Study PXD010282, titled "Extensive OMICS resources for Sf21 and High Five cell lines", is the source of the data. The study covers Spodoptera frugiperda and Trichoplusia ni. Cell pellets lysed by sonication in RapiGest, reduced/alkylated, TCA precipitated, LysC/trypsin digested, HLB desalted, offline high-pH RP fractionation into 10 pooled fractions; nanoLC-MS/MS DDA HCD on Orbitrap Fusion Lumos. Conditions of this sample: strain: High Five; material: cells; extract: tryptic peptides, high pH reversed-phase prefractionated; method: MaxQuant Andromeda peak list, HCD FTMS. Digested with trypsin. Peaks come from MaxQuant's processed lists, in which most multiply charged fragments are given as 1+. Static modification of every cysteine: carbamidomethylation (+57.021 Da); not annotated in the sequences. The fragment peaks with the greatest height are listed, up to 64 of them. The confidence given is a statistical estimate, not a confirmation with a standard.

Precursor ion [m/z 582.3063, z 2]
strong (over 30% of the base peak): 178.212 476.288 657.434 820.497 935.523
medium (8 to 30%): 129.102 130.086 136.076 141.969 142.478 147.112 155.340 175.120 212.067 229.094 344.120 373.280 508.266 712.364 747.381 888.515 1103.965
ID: NNDYGNLLIK
Confidence: 0.99
Theoretical neutral mass: 1162.5982 Da
Precursor mass error: -0.2 ppm
Matched intensity: 60%
Bonds covered: 5 of 9
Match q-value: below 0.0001
Neutral mass: 1162.598 Da
Residues the ladder does not order: G5-L7
Marked peaks:
- y1-H2O, 129.102
- y1-NH3, 130.086
- immonium Y, 136.076
- y1, 147.112
- b2-NH3, 212.067
- b2, 229.094
- b3, 344.120
- y3, 373.280
- y6, 657.434
- y7, 820.497
- y8, 935.523